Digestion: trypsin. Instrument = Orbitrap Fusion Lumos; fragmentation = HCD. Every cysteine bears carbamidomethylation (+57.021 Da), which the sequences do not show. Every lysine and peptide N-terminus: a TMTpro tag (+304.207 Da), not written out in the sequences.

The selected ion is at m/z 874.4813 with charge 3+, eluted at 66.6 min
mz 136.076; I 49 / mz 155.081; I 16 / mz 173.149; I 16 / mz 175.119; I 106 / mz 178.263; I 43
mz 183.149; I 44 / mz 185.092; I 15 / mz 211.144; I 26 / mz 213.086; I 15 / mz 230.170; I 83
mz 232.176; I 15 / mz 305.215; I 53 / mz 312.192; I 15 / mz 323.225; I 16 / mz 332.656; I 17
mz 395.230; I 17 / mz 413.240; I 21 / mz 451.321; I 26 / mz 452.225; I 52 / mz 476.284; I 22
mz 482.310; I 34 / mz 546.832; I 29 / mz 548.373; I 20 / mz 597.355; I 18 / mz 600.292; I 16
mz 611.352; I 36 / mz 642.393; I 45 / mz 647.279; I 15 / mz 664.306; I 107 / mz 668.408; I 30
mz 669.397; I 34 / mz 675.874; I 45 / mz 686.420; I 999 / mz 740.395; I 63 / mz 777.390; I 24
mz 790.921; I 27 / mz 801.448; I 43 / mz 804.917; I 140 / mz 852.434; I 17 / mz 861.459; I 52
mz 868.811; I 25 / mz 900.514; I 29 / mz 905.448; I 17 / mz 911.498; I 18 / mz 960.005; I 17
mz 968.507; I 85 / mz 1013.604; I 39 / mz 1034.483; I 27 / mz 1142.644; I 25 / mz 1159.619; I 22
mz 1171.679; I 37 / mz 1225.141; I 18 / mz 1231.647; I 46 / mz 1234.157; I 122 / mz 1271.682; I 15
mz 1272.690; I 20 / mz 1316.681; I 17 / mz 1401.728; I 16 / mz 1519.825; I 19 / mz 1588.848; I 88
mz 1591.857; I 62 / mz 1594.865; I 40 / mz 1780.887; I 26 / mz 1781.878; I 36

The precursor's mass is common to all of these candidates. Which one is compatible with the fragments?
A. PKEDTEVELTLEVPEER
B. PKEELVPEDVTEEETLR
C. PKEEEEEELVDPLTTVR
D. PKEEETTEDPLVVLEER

Answer: C
Ion matches (b and y): 3 for A, 3 for B, 16 for C and 5 for D.

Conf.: 99%
Peak identities:
* 175.119 = y1
* 476.284 = y4
* 686.420 = y6
* 801.448 = y7
* 900.514 = y8
* 1013.604 = y9
* 1142.644 = y10
* 1271.682 = y11
* 482.310 = b3++
* 546.832 = b4++
* 611.352 = b5++
* 675.874 = b6++
* 740.395 = b7++
* 804.917 = b8++
* 861.459 = b9++
* 968.507 = b11++
* 668.408 = y6-H2O
* 669.397 = y6-NH3
* 183.149 = PL-CO internal
* 185.092 = DP-CO internal
* 211.144 = PL internal
* 213.086 = DP internal
* 312.192 = PLT internal
* 413.240 = PLTT internal
* 305.215 = tag ion
* 1272.690 = y11 isotope